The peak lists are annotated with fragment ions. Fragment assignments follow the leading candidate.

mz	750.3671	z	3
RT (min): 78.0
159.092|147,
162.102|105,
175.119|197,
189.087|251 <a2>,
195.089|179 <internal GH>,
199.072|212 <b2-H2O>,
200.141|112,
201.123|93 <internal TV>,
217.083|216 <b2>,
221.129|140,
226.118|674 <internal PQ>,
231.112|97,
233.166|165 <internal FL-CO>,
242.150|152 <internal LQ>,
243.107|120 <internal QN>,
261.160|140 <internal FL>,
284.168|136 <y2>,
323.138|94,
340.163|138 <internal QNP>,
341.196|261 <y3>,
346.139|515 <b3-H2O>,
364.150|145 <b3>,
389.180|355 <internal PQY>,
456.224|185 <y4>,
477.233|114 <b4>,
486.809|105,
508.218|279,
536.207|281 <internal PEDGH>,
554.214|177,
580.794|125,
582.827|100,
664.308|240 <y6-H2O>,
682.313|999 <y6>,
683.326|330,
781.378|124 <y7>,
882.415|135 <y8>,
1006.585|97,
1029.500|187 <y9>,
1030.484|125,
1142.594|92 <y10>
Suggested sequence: DTFLQNPQYIFTVPEDGHK (0.99)
Mods: none; Molecular formula: C103H149N25O32; Monoisotopic mass: 2248.0800 Da; Precursor mass error: -0.3 ppm; Share of listed intensity explained: 73%; Protein match: Calpain-6 (CAPN6, Q9Y6Q1); Species: Homo sapiens; Neutral mass: 2248.079 Da

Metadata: This sample is of Homo sapiens origin. Experimental condition: material: chorionic villus. Proteins were cut into peptides with trypsin. The mass spectrometer was Q Exactive.